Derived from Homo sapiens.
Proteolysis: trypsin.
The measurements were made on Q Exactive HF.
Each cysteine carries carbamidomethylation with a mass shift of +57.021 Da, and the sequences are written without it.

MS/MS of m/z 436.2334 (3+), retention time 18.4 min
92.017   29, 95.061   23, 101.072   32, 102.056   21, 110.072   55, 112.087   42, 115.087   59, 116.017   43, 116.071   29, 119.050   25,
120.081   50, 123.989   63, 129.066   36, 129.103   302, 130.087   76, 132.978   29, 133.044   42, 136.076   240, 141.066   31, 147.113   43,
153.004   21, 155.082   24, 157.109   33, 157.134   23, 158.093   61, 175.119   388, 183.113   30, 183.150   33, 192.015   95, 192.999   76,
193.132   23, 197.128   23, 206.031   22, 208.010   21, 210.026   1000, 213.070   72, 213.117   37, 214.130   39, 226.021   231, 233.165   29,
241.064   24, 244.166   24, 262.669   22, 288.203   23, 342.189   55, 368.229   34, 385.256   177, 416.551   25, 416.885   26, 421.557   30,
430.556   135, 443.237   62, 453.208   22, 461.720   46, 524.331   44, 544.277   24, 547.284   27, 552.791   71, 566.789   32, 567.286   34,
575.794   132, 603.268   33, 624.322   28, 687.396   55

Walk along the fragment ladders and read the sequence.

Precursor m/z = 436.2334, charge = 3+, neutral mass = 1305.678 Da.

y ladder, read from the C-terminal end, beginning with water plus a proton (19.018):
y1 175.119: +156.101 = R
y2 288.203: +113.084 = L/I
y3 385.256: +97.053 = P
The gap from the last y ion to the whole peptide (MH+) is 921.43, which corresponds to residues not identified by this step

b ions: N-terminus first, starting mass one proton (1.007):
b2 214.130: +213.123 = perhaps G + R, or N + V (order unknown)
b3 342.189: +128.059 = Q
b4 443.237: +101.048 = T
b5 603.268: +160.031 = C(+57.02)

Between the cleavages of b 603.268 and y 385.256, by the precursor mass: 319.17 = perhaps R + Y (order unknown)

Result: (213.123 Da)QTC(319.17 Da)PLR, incomplete where a mass is shown. Mass does not tell L from I, so L stands for either.

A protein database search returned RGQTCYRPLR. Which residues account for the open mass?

213.123: RG, 213.123 by calculation
319.17: YR, 319.164 by calculation
Calculated mass 1305.672 Da; observed 1305.678 Da.

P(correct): 0.99
Fragment annotation: y1 (175.119); imm Y (136.076); y3 (385.256); precursor-NH3+++ (430.556); y9++ (575.794); b4 (443.237); y1-NH3 (158.093); b3 (342.189); y5-NH3 (687.396); b7++ (461.720); y4-NH3 (524.331); imm C(cam) (133.044); imm R-NH3 (112.087); b2 (214.130); b4-H2O++ (213.117); y9-NH3++ (567.286); y3-NH3 (368.229); b5 (603.268); y1-H2O (157.109); b9++ (566.789); imm Q (101.072); y8++ (547.284); y2 (288.203); y3++ (193.132); b7-NH3++ (453.208); y4-NH3++ (262.669)